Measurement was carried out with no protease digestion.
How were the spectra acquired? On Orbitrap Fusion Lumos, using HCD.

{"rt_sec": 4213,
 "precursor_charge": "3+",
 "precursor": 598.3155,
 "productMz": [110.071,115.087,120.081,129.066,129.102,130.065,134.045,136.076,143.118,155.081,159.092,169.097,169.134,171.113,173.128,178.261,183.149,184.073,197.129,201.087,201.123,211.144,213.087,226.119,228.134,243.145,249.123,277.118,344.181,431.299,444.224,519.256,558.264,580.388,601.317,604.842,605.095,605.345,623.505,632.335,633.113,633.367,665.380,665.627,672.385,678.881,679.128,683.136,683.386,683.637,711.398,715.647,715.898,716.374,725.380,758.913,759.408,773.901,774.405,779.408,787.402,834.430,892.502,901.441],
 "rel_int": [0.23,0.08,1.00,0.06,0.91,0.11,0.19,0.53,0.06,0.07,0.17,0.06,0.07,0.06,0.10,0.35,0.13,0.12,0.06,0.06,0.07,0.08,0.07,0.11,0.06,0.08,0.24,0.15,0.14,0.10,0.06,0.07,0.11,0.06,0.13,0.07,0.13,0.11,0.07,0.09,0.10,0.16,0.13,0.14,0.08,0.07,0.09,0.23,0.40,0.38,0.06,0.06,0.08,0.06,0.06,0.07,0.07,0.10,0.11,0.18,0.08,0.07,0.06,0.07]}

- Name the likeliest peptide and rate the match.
  FENKIFLNWKEPLD (99%)

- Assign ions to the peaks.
  imm. F at 120.081, y1 at 134.045, imm. W at 159.092, a2 at 249.123, b2 at 277.118, y3 at 344.181, int(WKE) at 444.224, b4 at 519.256, int(NWKE) at 558.264, y5 at 601.317, b5 at 632.335, b11-H2O(2+) at 716.374, b11(2+) at 725.380, y12(2+) at 758.913, y12(2+)+i at 759.408, b12(2+) at 773.901, b12(2+)+i at 774.405, b6 at 779.408, y6 at 787.402, y7 at 901.441

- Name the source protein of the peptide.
  Receptor-type tyrosine-protein phosphatase kappa (PTPRK, Q15262), residues 503 to 516.

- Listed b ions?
  b2, b4, b5, b6, b11 and b12.

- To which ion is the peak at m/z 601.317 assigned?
  At m/z 601.317: y5, corresponding to the last 5 residues (KEPLD), charge 1+.